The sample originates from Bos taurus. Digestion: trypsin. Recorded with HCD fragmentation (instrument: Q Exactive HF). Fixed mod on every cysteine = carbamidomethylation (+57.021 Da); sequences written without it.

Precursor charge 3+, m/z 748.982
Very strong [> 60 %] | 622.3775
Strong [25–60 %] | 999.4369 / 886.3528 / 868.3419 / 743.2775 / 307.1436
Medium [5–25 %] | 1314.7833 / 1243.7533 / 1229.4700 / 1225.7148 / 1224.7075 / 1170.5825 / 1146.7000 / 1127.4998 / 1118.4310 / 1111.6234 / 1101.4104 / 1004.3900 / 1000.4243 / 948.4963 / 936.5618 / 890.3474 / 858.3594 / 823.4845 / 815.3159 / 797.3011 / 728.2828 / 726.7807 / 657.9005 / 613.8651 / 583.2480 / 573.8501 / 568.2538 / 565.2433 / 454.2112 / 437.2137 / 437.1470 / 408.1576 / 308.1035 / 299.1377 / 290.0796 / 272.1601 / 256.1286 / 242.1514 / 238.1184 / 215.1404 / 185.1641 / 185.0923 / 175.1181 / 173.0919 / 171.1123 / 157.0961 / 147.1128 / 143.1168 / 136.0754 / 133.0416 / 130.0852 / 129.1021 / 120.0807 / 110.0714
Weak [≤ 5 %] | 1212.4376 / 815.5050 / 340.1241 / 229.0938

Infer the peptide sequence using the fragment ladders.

Precursor: m/z 748.982; charge: 3+; neutral mass: 2243.924 Da.

Start at 19.018 (water plus a proton) and follow the y series from the C-terminus:
y1 147.1128: +128.0950 = K
y2 307.1436: +160.0308 = C(+57.02)
y3 454.2112: +147.0676 = F
y4 583.2480: +129.0368 = E
y5 743.2775: +160.0295 = C(+57.02)
y6 890.3474: +147.0699 = F
y7 1004.3900: +114.0426 = N
y8 1118.4310: +114.0410 = N
Intact peptide (MH+) less the final y ion: 1126.50 = an unresolved gap

b ladder, read from the N-terminal end, beginning with a proton (1.007):
b2 171.1123: +170.1050 = a gap that could be A + V, or G + L/I
b4 437.2137: +266.1014 = a gap that could be E + H
b5 568.2538: +131.0401 = M
b6 728.2828: +160.0290 = C(+57.02)
b7 815.3159: +87.0331 = S
b8 886.3528: +71.0369 = A
b9 999.4369: +113.0841 = L/I
b10 1127.4998: +128.0629 = Q

These steps get as far as [170.1050 Da][266.1014 Da]MCSALQNNFCEFCK, leaving the gaps open. Read L as L or I.

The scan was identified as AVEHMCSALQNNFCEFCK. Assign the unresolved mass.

AV accounts for the 170.1050 gap (calc. 170.106).
EH accounts for the 266.1014 gap (calc. 266.102).
Total: 2243.922 Da calculated, 2243.924 Da from the precursor.

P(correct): 99%
Assignments:
147.11 → y1 +K
307.14 → y2 +C
454.21 → y3 +F
583.25 → y4 +E
743.28 → y5 +C
890.35 → y6 +F
1004.39 → y7 +N
1118.43 → y8 +N
171.11 → b2 +AV
437.21 → b4 +EH
568.25 → b5 +M
728.28 → b6 +C
815.32 → b7 +S
408.16 → b7 2+
886.35 → b8 +A
999.44 → b9 +L
1127.50 → b10 +Q
129.10 → y1-H2O
130.09 → y1-NH3
565.24 → y4-H2O
1101.41 → y8-NH3
1229.47 → y9-NH3
797.30 → b7-H2O
868.34 → b8-H2O
143.12 → a2
272.16 → a3
858.36 → a8
229.09 → internal NN
242.15 → internal LQ
290.08 → internal CE
308.10 → internal FC
437.15 → internal FCE
110.07 → Imm-H
120.08 → Imm-F
133.04 → Imm-C(cam)